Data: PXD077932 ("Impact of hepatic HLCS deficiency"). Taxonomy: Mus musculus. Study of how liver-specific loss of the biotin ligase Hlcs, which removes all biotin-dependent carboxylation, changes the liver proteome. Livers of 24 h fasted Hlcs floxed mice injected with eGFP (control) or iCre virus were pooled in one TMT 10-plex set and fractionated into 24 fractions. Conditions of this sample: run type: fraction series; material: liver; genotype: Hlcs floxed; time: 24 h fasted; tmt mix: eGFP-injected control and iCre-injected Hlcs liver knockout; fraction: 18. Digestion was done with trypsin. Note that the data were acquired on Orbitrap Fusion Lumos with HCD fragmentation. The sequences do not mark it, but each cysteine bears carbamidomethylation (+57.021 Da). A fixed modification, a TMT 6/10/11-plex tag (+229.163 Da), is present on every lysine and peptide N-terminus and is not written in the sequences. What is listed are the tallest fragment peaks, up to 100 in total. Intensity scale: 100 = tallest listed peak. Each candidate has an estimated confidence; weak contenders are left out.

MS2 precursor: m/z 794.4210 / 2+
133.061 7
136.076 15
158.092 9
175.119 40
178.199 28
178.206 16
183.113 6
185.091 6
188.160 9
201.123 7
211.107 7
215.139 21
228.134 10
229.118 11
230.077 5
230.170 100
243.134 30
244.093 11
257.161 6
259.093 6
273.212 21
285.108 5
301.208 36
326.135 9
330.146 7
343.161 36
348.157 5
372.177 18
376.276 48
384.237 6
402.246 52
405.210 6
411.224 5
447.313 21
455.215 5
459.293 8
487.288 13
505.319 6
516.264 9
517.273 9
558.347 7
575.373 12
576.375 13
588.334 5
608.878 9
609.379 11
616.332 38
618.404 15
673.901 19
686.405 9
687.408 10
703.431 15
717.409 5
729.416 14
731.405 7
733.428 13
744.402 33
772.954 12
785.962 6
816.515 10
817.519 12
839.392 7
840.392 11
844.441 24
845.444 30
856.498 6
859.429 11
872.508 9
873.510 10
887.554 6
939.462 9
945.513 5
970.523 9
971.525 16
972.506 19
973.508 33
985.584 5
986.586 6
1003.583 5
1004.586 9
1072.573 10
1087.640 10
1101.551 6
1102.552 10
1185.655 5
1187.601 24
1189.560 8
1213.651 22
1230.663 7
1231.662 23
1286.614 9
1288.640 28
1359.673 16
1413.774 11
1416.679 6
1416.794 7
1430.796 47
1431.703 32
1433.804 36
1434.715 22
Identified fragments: [(158.092, "y(1)-NH3"), (175.119, "y(1)"), (230.170, "cleaved tag"), (257.161, "y(2)-NH3"), (273.212, "a(1)"), (301.208, "b(1)"), (343.161, "int DQV"), (384.237, "y(3)-H2O"), (402.246, "y(3)"), (459.293, "a(2)"), (487.288, "b(2)"), (517.273, "y(4)"), (588.334, "a(3)"), (616.332, "b(3)"), (729.416, "b(4)"), (744.402, "y(6)"), (844.441, "b(5)"), (859.429, "y(7)"), (972.506, "b(6)"), (1101.551, "y(9)")]
Sequence: AWEIDQVDQVR (prob. 0.99)
Modified residues: only the fixed ones
Calculated mass: 1586.8256 Da
Error: +1.2 ppm
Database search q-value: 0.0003
Source protein: Interferon inducible GTPase 1C (Iigp1c, Q3UED7)
Protein positions: 326-336
Organism: Mus musculus
Observed mass: 1586.827 Da
Residues the ladder does not order: Q9-V10